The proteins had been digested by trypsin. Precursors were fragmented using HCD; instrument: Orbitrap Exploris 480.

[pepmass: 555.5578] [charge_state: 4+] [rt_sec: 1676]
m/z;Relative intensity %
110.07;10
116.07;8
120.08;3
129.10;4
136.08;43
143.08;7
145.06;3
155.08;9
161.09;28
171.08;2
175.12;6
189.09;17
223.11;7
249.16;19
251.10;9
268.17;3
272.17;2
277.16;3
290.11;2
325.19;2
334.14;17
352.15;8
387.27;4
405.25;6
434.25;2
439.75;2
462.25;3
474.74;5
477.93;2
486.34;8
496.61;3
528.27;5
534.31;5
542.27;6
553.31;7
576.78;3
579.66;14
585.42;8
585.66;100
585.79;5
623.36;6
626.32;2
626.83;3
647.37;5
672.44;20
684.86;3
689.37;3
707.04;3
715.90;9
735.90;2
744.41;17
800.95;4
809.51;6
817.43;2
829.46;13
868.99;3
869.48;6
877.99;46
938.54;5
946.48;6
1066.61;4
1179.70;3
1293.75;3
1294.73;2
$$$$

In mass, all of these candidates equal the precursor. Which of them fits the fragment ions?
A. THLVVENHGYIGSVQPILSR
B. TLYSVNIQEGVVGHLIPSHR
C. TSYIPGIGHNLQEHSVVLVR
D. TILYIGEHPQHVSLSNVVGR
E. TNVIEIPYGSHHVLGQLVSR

C: TSYIPGIGHNLQEHSVVLVR. The number of matched b and y ions is 1 for A, 3 for B, 24 for C, 3 for D and 1 for E.

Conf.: 0.99
Matched peaks: y(1) (175.12); y(3) (387.27); y(4) (486.34); y(5) (585.42); y(6) (672.44); y(7) (809.51); y(7)^2 (405.25); y(8) (938.54); y(9) (1066.61); y(10) (1179.70); y(11) (1293.75); y(11)^2 (647.37); y(12)^2 (715.90); y(13)^2 (744.41); y(13)^3 (496.61); y(14)^2 (800.95); y(14)^3 (534.31); y(15)^2 (829.46); y(15)^3 (553.31); y(16)^2 (877.99); y(16)^3 (585.66); y(17)^3 (623.36); b(2) (189.09); b(3) (352.15); y(13)-NH3^2 (735.90); y(16)-H2O^2 (868.99); y(16)-NH3^2 (869.48); b(2)-H2O (171.08); b(3)-H2O (334.14); a(2) (161.09); int(PG) (155.08); int(SY-CO) (223.11); int(YI-CO) (249.16); int(SY) (251.10); int(IPG) (268.17); int(YI) (277.16); int(PGIG) (325.19); int(PGIGH) (462.25); immonium H (110.07); immonium Y (136.08)